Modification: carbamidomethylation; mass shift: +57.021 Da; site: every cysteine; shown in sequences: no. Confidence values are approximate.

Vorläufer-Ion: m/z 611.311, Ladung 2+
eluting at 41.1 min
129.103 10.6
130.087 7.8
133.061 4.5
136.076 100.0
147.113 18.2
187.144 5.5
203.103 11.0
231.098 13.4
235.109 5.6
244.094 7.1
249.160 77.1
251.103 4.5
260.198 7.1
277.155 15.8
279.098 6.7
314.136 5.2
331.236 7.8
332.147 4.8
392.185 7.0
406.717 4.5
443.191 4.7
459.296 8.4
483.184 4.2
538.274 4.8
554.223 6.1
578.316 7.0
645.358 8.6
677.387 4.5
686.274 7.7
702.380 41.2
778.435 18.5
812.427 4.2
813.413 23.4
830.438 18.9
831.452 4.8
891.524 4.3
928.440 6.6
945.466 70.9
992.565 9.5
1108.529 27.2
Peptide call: IYDQGGEQALK
Match confidence: very high
PTMs: none; Elemental formula: C53H84N14O19; Theoretical neutral mass: 1220.6037 Da; Intensity explained: 79%; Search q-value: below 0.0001; Precursor neutral mass: 1220.607 Da
Labelled peaks:
y1 147.113
y2 260.198
y3 331.236
y4 459.296
y6 645.358
y7 702.380
y8 830.438
y9 945.466
y10 1108.529
b2 277.155
b3 392.185
y1-H2O 129.103
y1-NH3 130.087
y8-H2O 812.427
y8-NH3 813.413
y8-H2O++ 406.717
y9-NH3 928.440
a2 249.160
internal DQ 244.094
internal YD-CO 251.103
internal YD 279.098
immonium Y 136.076

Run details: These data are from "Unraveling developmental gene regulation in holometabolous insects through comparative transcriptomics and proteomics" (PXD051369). Biological source: Bombyx mori. Recorded for this sample: material: whole animal; time: pupa, day 3 post-pupation; stage: pupa. Digestion of the proteins employed trypsin. Acquisition: HCD on Orbitrap Exploris 480.